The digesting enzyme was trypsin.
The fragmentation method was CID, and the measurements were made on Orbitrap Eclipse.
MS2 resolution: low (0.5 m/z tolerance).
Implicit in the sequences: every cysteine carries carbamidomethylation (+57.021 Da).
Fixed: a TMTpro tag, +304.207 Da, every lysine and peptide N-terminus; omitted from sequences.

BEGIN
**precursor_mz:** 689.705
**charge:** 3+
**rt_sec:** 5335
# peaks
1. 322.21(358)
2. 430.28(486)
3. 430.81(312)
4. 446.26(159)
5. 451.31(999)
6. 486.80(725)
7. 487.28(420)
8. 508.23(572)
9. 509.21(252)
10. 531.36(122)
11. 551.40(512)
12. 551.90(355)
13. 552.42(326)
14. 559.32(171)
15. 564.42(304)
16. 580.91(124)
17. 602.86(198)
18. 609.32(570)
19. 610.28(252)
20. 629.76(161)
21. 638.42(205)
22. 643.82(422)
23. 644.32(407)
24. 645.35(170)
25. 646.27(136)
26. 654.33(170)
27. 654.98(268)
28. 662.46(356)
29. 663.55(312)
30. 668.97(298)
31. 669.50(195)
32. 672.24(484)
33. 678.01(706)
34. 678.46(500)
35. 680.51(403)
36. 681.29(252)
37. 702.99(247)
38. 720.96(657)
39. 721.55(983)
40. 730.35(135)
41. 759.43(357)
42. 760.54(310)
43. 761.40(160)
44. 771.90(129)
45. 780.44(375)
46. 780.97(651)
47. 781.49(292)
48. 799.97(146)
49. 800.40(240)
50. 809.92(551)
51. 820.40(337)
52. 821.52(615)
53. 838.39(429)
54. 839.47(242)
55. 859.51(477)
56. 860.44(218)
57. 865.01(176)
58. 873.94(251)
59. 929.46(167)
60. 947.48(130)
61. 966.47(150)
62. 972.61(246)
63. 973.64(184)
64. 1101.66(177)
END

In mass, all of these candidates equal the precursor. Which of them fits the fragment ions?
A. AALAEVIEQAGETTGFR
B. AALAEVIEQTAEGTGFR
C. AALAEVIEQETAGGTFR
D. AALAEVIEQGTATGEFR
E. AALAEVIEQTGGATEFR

D, i.e. AALAEVIEQGTATGEFR. Ion matches (b and y): 9 for A, 8 for B, 8 for C, 13 for D and 11 for E.

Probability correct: 0.99
Peaks accounted for: 322.21: y2; 451.31: y3; 508.23: y4; 509.21: y4 isotope; 551.40: b8^2; 609.32: y5; 610.28: y5 isotope; 643.82: b10^2; 654.33: y12^2; 720.96: b12-18^2; 780.44: b13^2; 799.97: b14-18^2; 838.39: y8; 839.47: y8 isotope; 859.51: b6; 860.44: b6 isotope; 873.94: b15^2; 947.48: b16^2; 966.47: y9; 972.61: b7; 973.64: b7 isotope; 1101.66: b8